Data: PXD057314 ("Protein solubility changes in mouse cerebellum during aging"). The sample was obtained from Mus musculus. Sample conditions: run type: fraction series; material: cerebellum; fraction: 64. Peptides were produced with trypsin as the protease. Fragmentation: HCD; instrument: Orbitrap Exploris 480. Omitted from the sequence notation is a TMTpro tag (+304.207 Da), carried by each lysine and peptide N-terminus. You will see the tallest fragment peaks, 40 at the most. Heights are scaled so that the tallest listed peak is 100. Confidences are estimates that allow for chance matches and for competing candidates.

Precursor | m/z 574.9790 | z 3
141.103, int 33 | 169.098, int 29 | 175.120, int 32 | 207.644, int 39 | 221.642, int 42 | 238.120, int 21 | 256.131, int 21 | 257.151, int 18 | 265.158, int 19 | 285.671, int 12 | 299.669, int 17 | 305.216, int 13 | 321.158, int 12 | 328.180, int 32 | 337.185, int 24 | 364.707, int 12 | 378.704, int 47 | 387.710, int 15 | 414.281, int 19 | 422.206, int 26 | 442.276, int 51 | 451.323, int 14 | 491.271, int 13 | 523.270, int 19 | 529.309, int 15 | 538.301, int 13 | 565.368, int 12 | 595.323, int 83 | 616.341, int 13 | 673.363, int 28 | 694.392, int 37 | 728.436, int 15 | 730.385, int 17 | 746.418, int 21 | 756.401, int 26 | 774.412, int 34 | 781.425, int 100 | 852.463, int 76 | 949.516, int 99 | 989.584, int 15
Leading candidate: HSSGTPASVGSLYR, 99%
Modified residues: only the fixed ones
Chemical formula: C68[13C]7H120N20[15N]2O24
Calculated mass: 1721.9021 Da
Share of listed intensity explained: 82%
Bonds covered: 11 of 13
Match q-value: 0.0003
Order not shown by the fragments: S11-Y13
Fragment assignments:
m/z 141.103: internal-PA-CO
m/z 169.098: internal-PA
m/z 175.120: y1
m/z 221.642: b1²⁺
m/z 238.120: internal-GTP-H2O
m/z 256.131: internal-GTP
m/z 265.158: b2²⁺
m/z 299.669: b3-H2O²⁺
m/z 305.216: whole tag
m/z 321.158: y2-NH3
m/z 328.180: b4-H2O²⁺
m/z 337.185: b4²⁺
m/z 378.704: b5-H2O²⁺
m/z 387.710: b5²⁺
m/z 414.281: a1
m/z 442.276: b1
m/z 529.309: b2
m/z 538.301: y4
m/z 595.323: y5
m/z 616.341: b3
m/z 673.363: b4
m/z 694.392: y6
m/z 746.418: a5
m/z 756.401: b5-H2O
m/z 774.412: b5
m/z 781.425: y7
m/z 852.463: y8
m/z 949.516: y9